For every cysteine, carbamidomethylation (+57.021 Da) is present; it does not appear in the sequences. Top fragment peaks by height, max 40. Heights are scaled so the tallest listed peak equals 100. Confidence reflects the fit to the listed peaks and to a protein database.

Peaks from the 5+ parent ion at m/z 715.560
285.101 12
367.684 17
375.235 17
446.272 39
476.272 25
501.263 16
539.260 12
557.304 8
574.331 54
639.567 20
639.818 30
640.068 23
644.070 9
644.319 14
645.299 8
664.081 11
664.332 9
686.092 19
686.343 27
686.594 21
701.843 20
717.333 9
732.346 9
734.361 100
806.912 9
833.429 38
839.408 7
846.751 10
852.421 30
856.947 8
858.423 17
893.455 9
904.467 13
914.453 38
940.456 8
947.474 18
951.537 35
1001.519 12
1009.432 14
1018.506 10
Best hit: HM(ox)VLAAAETHPDIPIVLHQDHGSSPAVCQASIR
ID confidence: 90%
Calculated monoisotopic mass: 3572.7617 Da | Backbone bonds with an ion: 14 of 32 | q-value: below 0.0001 | Protein's organism: Cupriavidus necator
Fragment annotation: 734.361: y6; 574.331: y5; 446.272: y4; 833.429: y7; 914.453: b26+++; 701.843: b13++; 947.474: b27+++; 375.235: y3; 858.423: b24+++; 367.684: y6++; 501.263: y9++; 904.467: y8; 285.101: b2; 1001.519: y9; 539.260: b10++; 806.912: b15++; 717.333: y6-NH3; 940.456: b9; 645.299: b12++; 557.304: y5-NH3; 839.408: b8

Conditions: Source species: Cupriavidus necator H16. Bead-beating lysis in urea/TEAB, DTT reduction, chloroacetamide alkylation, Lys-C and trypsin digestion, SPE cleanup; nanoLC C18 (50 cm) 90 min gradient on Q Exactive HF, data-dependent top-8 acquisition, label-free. The sample: strain: H16 (DSM 428); genome: GCA_000009285.2; material: whole cells; setting: chemostat steady state; medium: minimal medium, ammonium limitation (fructose carbon source); dilution rate: 0.20 per hour. Enzyme used for proteolysis: trypsin. Recorded with HCD fragmentation (instrument: Q Exactive HF).